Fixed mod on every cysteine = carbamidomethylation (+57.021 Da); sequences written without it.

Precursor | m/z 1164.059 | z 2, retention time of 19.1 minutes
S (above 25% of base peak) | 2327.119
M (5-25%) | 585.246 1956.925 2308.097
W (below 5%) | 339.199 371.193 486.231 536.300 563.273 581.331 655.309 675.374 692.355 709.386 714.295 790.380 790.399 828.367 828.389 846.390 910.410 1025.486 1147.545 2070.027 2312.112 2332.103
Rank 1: QELPLQSNDPMNAVDLDTAQK (prob. 90%)
Chemical formula: C97H159N27O37S | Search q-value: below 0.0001 | Protein: Outer membrane protein assembly factor BamA (Amuc_1053, B2UQZ4) | Protein positions: 417-437 | Order taken from the database: Q1-E2, P4-L5, S7-D9, P10-V14, L16-K21
Fragment ions:
- b3, 371.193
- b5, 581.331
- y6, 675.374
- b6-NH3, 692.355
- b6, 709.386
- y7, 790.399
- b9, 1025.486
- y18, 1956.925
- y19, 2070.027
- precursor, 2327.119

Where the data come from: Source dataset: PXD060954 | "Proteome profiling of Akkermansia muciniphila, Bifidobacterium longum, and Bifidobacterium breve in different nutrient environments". The specimen is from Akkermansia muciniphila ATCC BAA-835. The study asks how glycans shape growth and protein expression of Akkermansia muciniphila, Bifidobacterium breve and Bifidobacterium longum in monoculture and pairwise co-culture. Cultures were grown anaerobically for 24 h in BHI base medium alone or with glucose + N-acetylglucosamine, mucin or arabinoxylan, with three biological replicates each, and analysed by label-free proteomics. The sample: strain: ATCC BAA-835; treatment: monoculture; medium: BHI base medium; material: cell pellet; time: 24 h. Proteolysis was carried out with trypsin. What were the spectra measured on? timsTOF Pro.